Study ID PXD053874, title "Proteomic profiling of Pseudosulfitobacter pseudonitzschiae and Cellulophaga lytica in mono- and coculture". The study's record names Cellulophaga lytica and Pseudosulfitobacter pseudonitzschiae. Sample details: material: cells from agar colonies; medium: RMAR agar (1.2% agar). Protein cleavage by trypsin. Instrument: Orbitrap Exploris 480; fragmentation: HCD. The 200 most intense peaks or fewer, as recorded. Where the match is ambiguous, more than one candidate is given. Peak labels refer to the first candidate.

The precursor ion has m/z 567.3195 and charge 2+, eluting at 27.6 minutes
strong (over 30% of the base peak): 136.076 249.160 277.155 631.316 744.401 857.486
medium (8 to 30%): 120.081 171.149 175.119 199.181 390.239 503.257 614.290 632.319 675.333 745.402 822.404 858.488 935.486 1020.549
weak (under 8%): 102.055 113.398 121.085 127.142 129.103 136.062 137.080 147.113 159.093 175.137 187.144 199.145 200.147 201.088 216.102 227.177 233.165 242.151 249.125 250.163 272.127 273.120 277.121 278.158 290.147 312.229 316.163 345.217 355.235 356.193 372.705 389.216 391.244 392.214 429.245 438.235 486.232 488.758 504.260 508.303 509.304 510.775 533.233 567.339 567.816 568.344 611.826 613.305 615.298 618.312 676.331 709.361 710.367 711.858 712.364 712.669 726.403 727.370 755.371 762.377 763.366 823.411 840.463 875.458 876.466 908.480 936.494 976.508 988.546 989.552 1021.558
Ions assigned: 175.119 = y_1 | 290.147 = y_2 | 389.216 = y_3 | 503.257 = y_4 | 631.316 = y_5 | 316.163 = y_5(2+) | 744.401 = y_6 | 372.705 = y_6(2+) | 857.486 = y_7 | 429.245 = y_7(2+) | 1020.549 = y_8 | 510.775 = y_8(2+) | 277.155 = b_2 | 390.239 = b_3 | 273.120 = y_2-NH3 | 486.232 = y_4-NH3 | 613.305 = y_5-H2O | 614.290 = y_5-NH3 | 727.370 = y_6-NH3 | 840.463 = y_7-NH3 | 249.160 = a_2 | 199.181 = internal II-CO | 227.177 = internal II | 242.151 = internal IQ | 355.235 = internal IIQ | 356.193 = internal IQN | 136.076 = imm. Y | 137.080 = imm. Y M+1 | 250.163 = a_2 M+1 | 278.158 = b_2 M+1 | 391.244 = b_3 M+1 | 504.260 = y_4 M+1 | 615.298 = y_5-NH3 M+1 | 632.319 = y_5 M+1 | 745.402 = y_6 M+1 | 858.488 = y_7 M+1 | 1021.558 = y_8 M+1
Best match: LYIIQNVDR
Confidence in the match: confident, 99%
Molecular formula: C51H84N14O15 | Monoisotopic mass: 1132.6241 Da | Precursor error: +0.3 ppm | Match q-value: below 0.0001 | Protein match: DNA helicase RecQ (Celly_0030, F0RFC3) | Position in protein: 634-642 | Protein's organism: Cellulophaga lytica | Neutral mass: 1132.624 Da